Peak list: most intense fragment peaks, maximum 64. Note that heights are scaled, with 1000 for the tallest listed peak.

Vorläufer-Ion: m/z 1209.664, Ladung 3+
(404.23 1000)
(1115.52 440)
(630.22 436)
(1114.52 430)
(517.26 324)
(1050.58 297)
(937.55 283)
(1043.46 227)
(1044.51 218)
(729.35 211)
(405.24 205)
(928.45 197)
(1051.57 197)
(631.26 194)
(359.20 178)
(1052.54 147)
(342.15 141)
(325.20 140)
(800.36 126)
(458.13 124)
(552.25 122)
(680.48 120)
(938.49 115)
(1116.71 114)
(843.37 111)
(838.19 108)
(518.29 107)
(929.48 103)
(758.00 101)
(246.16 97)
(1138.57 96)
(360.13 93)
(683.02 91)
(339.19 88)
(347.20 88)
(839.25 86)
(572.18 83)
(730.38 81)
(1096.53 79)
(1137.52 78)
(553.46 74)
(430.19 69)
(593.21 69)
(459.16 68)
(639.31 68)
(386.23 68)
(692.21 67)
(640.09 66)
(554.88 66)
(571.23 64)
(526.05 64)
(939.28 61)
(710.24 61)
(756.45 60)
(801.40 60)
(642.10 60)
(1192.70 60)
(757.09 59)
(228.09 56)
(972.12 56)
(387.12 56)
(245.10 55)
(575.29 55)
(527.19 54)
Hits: {"KVNPIQSAVISTGSFIADNPFNVIADQAVLIGTAR": "confident, 99%"}
Elemental formula: C162H264N44O50
Monoisotopic mass: 3625.9468 Da
Bond coverage: 16 of 34
Organism: Bacillus subtilis
Precursor neutral mass: 3625.970 Da
Ion assignments:
(404.23 1000) y4+
(1115.52 440) ?
(630.22 436) y6+
(1114.52 430) y11+
(517.26 324) y5+
(1050.58 297) b10+
(937.55 283) b9+
(1043.46 227) y10+
(1044.51 218) ?
(729.35 211) y7+
(405.24 205) y4+ 13C
(928.45 197) y9+
(1051.57 197) b10+ 13C
(631.26 194) y6+ 13C
(359.20 178) ?
(1052.54 147) ?
(342.15 141) b3+
(325.20 140) ?
(800.36 126) y8+
(458.13 124) ?
(552.25 122) b5+
(680.48 120) ?
(938.49 115) b9+ 13C
(1116.71 114) ?
(843.37 111) ?
(838.19 108) ?
(518.29 107) y5+ 13C
(929.48 103) y9+ 13C
(758.00 101) ?
(246.16 97) y2+
(1138.57 96) ?
(360.13 93) ?
(683.02 91) ?
(339.19 88) ?
(347.20 88) y3+
(839.25 86) ?
(572.18 83) ?
(730.38 81) y7+ 13C
(1096.53 79) y11-H2O+
(1137.52 78) b11+
(553.46 74) ?
(430.19 69) ?
(593.21 69) ?
(459.16 68) ?
(639.31 68) ?
(386.23 68) ?
(692.21 67) ?
(640.09 66) ?
(554.88 66) ?
(571.23 64) ?
(526.05 64) ?
(939.28 61) ?
(710.24 61) ?
(756.45 60) ?
(801.40 60) y8+ 13C
(642.10 60) ?
(1192.70 60) ?
(757.09 59) ?
(228.09 56) ?
(972.12 56) b19++
(387.12 56) ?
(245.10 55) ?
(575.29 55) ?
(527.19 54) ?

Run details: Derived from Bacillus subtilis subsp. subtilis NCIB 3610 = ATCC 6051 = DSM 10. Conditions of this sample: strain: NCIB 3610; material: pellicle biofilm cells; time: 32 h. The digest was prepared with trypsin. Fragmentation technique: HCD. MS2 resolution: low (0.5 m/z tolerance).